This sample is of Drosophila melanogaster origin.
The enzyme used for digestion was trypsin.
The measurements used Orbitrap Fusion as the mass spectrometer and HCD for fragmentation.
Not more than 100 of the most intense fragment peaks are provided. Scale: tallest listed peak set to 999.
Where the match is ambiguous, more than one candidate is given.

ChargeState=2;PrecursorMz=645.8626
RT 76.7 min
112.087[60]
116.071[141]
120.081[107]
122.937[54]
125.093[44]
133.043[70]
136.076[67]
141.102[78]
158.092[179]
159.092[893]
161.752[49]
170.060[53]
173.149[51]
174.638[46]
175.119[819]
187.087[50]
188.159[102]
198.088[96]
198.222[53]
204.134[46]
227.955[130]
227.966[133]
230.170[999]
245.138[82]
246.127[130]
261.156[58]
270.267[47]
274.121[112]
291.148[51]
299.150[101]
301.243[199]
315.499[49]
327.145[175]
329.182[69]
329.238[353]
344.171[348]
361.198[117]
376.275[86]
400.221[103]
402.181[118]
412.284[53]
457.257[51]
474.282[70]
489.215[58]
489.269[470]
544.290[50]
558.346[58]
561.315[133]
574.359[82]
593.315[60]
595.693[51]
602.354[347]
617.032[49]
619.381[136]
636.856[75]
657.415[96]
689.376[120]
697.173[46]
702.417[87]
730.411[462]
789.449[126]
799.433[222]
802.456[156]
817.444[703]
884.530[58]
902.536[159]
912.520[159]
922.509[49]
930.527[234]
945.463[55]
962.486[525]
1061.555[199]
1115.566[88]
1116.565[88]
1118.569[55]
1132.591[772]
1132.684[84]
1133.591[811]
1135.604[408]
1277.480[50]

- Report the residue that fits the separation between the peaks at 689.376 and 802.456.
  The distance between the peaks is 113.080, which fits the residue mass of leucine or isoleucine (L/I), 113.084.

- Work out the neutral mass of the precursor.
  That works out to 1289.711 Da: (m/z − 1.00728) × 2.

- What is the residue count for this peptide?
  8 residues in total.

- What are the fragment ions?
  {"whole tag": 230.170, "imm. W": 159.092, "y1": 175.119, "b5": 817.444, "y7": 962.486, "b2": 489.269, "b4": 730.411, "b1": 329.238, "y2-17": 344.171, "b3": 602.354, "b6": 930.527, "b5-18": 799.433, "a1": 301.243, "y1-17": 158.092, "b6-18": 912.520, "a6": 902.536, "y6": 802.456, "y4": 561.315, "internal-C[+57.0215]L-28": 246.127, "a5": 789.449, "y5": 689.376, "internal-C[+57.0215]LQ": 402.181, "y2": 361.198, "internal-C[+57.0215]L": 274.121, "a4": 702.417, "a3": 574.359, "parent-18^2": 636.856, "y3": 474.282, "imm. C(cam)": 133.043, "internal-LQS": 329.182, "imm. R-17": 112.087, "internal-C[+57.0215]LQS": 489.215, "y7-17": 945.463, "y3-17": 457.257, "y4-17": 544.290}

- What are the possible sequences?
  #1 [+229.1629]-VC[+57.0215]LQSLWR (99%)

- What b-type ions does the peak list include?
  b1, b2, b3, b4, b5 and b6.